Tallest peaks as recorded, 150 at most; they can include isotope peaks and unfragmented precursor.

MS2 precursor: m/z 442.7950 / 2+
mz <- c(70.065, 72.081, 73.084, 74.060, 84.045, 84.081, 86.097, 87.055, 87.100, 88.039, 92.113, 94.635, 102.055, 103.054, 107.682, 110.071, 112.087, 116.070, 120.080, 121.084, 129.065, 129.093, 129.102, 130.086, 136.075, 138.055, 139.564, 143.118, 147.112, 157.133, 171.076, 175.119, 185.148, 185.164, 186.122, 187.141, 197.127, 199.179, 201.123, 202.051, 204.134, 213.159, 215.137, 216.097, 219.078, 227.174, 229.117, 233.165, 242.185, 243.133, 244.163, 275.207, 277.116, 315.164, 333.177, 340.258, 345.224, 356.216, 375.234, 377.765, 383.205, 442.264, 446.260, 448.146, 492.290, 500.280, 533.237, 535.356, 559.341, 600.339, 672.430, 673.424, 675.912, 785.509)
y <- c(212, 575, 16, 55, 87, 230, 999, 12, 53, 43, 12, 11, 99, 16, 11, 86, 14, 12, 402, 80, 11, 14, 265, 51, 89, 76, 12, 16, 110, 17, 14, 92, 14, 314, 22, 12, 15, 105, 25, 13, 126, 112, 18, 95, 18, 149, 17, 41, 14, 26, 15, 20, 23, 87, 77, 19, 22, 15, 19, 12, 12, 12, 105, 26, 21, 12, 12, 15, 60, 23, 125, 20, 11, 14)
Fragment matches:
y1	147.112
y2	204.134
y3	333.177
y4	446.260
y5	559.341
y6	672.430
y7	785.509
b2	213.159
y1-H2O	129.102
y1-NH3	130.086
y2-H2O	186.122
y3-H2O	315.164
a2	185.164
int. LL-CO	199.179
int. IE-CO	215.137
int. LL	227.174
int. IE	243.133
int. LLL	340.258
int. LIE	356.216
imm V	72.081
imm E-H2O	84.045
imm K-NH3	84.081
imm L/I	86.097
imm E	102.055
imm V+i	73.084
imm L/I+i	87.100
Shortlist:
1) VLLLIEGK	99%
Modifications: none; Elemental formula: C42H77N9O11; Theoretical neutral mass: 883.5743 Da; Matched intensity: 68%; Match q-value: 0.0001; Residues the ladder does not order: none

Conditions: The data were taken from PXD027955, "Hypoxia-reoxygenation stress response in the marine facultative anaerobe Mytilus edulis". Derived from Mytilus edulis. Conditions of this sample: material: digestive gland mitochondria; extract: phosphoprotein enrichment; treatment: normoxic control. Digestion of the proteins employed trypsin. The instrument was Q Exactive.